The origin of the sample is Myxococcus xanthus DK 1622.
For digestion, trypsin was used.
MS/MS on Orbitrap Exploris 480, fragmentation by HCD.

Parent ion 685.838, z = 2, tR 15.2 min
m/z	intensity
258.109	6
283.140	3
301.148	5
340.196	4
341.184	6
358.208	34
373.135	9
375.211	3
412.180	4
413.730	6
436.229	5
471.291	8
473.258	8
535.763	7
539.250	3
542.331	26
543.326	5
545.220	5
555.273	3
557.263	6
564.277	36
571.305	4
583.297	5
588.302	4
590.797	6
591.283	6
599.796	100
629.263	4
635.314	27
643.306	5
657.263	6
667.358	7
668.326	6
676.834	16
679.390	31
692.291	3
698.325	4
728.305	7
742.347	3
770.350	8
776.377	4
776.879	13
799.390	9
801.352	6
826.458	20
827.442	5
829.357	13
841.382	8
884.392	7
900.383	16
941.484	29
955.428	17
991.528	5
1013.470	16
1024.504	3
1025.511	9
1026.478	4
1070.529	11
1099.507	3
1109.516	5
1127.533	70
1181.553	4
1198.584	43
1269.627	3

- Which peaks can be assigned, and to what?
  599.80 y11++ | 1198.58 y11 | 564.28 y10++ | 358.21 y3 | 679.39 y6 | 941.48 y8 | 635.31 y12++ | 542.33 y5 | 826.46 y7 | 1013.47 b10 | 676.83 prec-H2O++ | 900.38 b9 | 829.36 b8 | 1070.53 y9 | 373.14 internal-AGED | 471.29 y4 | 535.76 y9++ | 590.80 y11-H2O++ | 413.73 y7++ | 801.35 a8 | 341.18 y3-NH3 | 591.28 y11-NH3++ | 258.11 internal-AGE | 545.22 b6 | 301.15 b4 | 1109.52 b11-H2O | 436.23 internal-HAIN | 340.20 y6++ | 1181.55 y11-NH3 | 412.18 b5-H2O | 283.14 b4-H2O | 692.29 b7 | 1269.63 y12 | 555.27 y10-H2O++

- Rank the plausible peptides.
  * TAAGEDFHAINPK, 99%

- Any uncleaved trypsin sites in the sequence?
  Count: 0.

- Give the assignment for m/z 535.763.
  m/z 535.763 is assigned as y9++, that is, the last 9 residues (EDFHAINPK), charge 2+.

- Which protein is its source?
  Glutathione S-transferase (gst, Q1CZB6), residues 37 to 49.